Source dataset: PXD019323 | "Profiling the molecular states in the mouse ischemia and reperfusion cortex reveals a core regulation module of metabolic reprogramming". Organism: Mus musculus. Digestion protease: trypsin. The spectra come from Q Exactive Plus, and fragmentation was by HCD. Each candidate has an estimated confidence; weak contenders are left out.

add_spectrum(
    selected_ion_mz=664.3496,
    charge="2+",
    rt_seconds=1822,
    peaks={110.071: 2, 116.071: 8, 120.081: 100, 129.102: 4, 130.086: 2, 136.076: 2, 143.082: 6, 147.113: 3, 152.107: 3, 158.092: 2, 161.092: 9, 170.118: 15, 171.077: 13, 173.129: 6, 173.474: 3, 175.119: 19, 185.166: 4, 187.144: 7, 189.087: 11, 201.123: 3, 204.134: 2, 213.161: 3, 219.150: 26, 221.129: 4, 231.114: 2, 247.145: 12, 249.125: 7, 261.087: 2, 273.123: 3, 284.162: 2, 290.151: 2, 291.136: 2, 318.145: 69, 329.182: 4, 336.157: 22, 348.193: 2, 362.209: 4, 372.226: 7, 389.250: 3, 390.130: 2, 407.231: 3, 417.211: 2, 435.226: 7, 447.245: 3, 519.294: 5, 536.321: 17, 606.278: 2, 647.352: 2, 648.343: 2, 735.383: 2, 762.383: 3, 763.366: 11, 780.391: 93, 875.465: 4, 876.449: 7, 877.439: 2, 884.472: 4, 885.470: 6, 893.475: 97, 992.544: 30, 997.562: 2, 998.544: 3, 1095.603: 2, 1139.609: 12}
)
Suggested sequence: STFVLDEFK[hydroxyisobutyryl]R - 90%
Elemental formula: C61H94N14O19 | Precursor mass error: +2.0 ppm | Intensity explained: 86% | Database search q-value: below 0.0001 | From protein: Elongation factor 1-gamma (Eef1g, Q9D8N0) | Species: Mus musculus | Observed mass: 1326.685 Da | Order not shown by the fragments: S1-T2, D6-E7
Peaks accounted for: 120.08 is imm F, 158.09 is y1-NH3, 161.09 is a2, 171.08 is b2-H2O, 175.12 is y1, 185.17 is internal VL-CO, 189.09 is b2, 213.16 is internal VL, 219.15 is internal FV-CO, 221.13 is internal TF-CO, 231.11 is internal TF-H2O, 247.15 is internal FV, 249.13 is internal TF, 318.15 is b3-H2O, 336.16 is b3, 348.19 is internal TFV, 362.21 is internal FK[hydroxyisobutyryl], 372.23 is y2-NH3, 389.25 is y2, 407.23 is a4, 417.21 is b4-H2O, 435.23 is b4, 447.25 is y6^2+, 519.29 is y3-NH3, 536.32 is y3, 606.28 is internal DEFK[hydroxyisobutyryl], 647.35 is y4-H2O, 648.34 is y4-NH3, 762.38 is y5-H2O, 763.37 is y5-NH3, 780.39 is y5, 875.47 is y6-H2O, 876.45 is y6-NH3, 893.48 is y6, 992.54 is y7, 1139.61 is y8